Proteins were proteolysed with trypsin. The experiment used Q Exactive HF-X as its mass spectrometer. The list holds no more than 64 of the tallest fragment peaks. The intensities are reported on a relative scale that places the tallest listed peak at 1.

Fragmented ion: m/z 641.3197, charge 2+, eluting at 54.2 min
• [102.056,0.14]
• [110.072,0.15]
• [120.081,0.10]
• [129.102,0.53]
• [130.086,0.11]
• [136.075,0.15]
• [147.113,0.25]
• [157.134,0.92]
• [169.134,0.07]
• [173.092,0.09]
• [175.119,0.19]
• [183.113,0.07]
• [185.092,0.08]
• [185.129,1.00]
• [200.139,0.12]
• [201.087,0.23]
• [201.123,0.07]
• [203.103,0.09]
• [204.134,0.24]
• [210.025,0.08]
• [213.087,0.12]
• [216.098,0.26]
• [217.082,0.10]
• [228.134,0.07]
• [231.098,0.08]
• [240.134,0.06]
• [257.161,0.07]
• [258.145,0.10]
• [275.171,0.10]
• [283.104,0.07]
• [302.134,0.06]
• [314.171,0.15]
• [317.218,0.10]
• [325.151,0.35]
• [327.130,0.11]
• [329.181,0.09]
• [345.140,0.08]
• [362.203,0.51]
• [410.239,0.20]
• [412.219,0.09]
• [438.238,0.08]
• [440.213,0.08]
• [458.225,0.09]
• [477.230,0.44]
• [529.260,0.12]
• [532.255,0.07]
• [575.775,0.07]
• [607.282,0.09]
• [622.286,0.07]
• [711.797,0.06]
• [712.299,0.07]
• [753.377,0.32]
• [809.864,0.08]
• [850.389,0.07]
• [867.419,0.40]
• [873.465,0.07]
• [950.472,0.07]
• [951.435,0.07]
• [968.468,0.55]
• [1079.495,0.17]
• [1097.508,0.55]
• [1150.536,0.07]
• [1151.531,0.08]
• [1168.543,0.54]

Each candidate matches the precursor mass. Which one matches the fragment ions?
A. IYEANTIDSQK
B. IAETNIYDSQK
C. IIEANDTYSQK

B, sequence IAETNIYDSQK. How many b and y ions does each candidate match? 5 for A, 12 for B and 4 for C.

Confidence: near certain, 99%
Interpreted peaks: imm. E (102.06); y1-18 (129.10); y1-17 (130.09); imm. Y (136.08); y1 (147.11); a2 (157.13); AE-28 internal (173.09); b2 (185.13); NI-28 internal (200.14); AE internal (201.09); ET-28 internal (203.10); ET-18 internal (213.09); TN internal (216.10); NI internal (228.13); ET internal (231.10); y2-18 (257.16); y2-17 (258.15); y2 (275.17); AET internal (302.13); b3 (314.17); ETN-18 internal (327.13); TNI internal (329.18); ETN internal (345.14); y3 (362.20); ETNI internal (458.23); y4 (477.23); b5 (529.26); y10-18^2+ (575.78); y5-18 (622.29); y6 (753.38); y7-17 (850.39); y7 (867.42); y8-17 (951.44); y8 (968.47); y9-18 (1079.50); y9 (1097.51); y10-18 (1150.54); y10-17 (1151.53); y10 (1168.54)